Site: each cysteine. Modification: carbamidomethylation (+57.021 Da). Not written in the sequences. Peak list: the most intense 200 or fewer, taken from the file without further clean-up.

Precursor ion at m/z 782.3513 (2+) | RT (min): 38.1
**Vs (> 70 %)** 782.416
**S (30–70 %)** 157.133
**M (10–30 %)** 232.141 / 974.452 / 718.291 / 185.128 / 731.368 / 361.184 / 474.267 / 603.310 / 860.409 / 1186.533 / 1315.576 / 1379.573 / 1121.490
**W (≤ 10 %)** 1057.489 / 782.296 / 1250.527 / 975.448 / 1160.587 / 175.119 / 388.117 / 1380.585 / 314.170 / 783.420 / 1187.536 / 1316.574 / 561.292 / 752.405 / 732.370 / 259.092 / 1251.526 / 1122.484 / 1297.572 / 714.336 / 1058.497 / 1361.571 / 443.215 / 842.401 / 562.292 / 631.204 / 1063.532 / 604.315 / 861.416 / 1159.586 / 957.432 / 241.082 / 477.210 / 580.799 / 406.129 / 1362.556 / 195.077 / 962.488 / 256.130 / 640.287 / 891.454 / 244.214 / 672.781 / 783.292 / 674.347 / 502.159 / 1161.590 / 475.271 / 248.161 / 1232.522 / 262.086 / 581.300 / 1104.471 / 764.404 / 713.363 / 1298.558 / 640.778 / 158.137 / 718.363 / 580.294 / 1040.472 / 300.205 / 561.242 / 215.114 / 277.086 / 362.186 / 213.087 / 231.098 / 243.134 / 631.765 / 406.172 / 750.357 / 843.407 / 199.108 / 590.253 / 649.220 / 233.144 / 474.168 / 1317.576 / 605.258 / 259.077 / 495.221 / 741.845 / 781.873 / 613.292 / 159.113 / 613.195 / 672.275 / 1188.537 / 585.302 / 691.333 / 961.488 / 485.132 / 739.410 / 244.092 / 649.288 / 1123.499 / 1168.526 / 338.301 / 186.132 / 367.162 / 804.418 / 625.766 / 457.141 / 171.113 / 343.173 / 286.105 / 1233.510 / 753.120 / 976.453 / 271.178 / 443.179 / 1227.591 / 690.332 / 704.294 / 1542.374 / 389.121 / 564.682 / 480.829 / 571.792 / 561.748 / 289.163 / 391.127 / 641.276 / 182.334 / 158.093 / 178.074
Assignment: AIEEM[Oxidation]NEQELEGR
Assignment confidence: 99%
Modified residues: oxidation on M5 | Theoretical neutral mass: 1562.6883 Da | Taxon: Entamoeba histolytica
Ion assignments:
y1 175.119
y2 232.141
y3 361.184
y4 474.267
y5 603.310
y6 731.368
y7 860.409
y8 974.452
y9 1121.490
y9++ 561.242
y10 1250.527
y10++ 625.766
y11 1379.573
b2 185.128
b3 314.170
b4 443.215
b5 590.253
b6 704.294
y1-NH3 158.093
y2-NH3 215.114
y3-H2O 343.173
y5-H2O 585.302
y6-H2O 713.363
y6-NH3 714.336
y7-H2O 842.401
y8-NH3 957.432
y9-CH4SO 1057.489
y9-NH3 1104.471
y10-CH4SO 1186.533
y10-H2O 1232.522
y10-NH3 1233.510
y11-CH4SO 1315.576
y11-H2O 1361.571
y11-NH3 1362.556
a2 157.133
precursor-CH4SO++ 750.357
internal-EE-CO 231.098
internal-EE-H2O 241.082
internal-IE 243.134
internal-NE 244.092
internal-EE 259.092
internal-M[Oxidation]N 262.086
internal-EM[Oxidation] 277.086
internal-EEM[Oxidation]-H2O 388.117
internal-EM[Oxidation]N 391.127
internal-EEM[Oxidation] 406.129
a2 isotope 158.137
b2 isotope 186.132
y2 isotope 233.144
y3 isotope 362.186
internal-EEM[Oxidation]-H2O isotope 389.121
y4 isotope 475.271
y9++ isotope 561.748
y5 isotope 604.315
y6 isotope 732.370
y7-H2O isotope 843.407
y7 isotope 861.416
y8 isotope 975.448
y8 2nd isotope 976.453
y9-CH4SO isotope 1058.497
y9 isotope 1122.484
y10-CH4SO isotope 1187.536
y10-CH4SO 2nd isotope 1188.537
y10 isotope 1251.526
y11-CH4SO isotope 1316.574
y11-CH4SO 2nd isotope 1317.576
y11 isotope 1380.585

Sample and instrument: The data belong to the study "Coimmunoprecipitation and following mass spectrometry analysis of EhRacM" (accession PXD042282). organism=Entamoeba histolytica HM-1:IMSS. Sample conditions: strain: HM-1:IMSS; material: trophozoites; genotype: HA-EhRacM overexpression; treatment: DSP crosslinking; medium: BIS medium; extract: anti-HA co-immunoprecipitation eluate. Enzyme used for proteolysis: trypsin. Spectra were acquired on Orbitrap Fusion Lumos.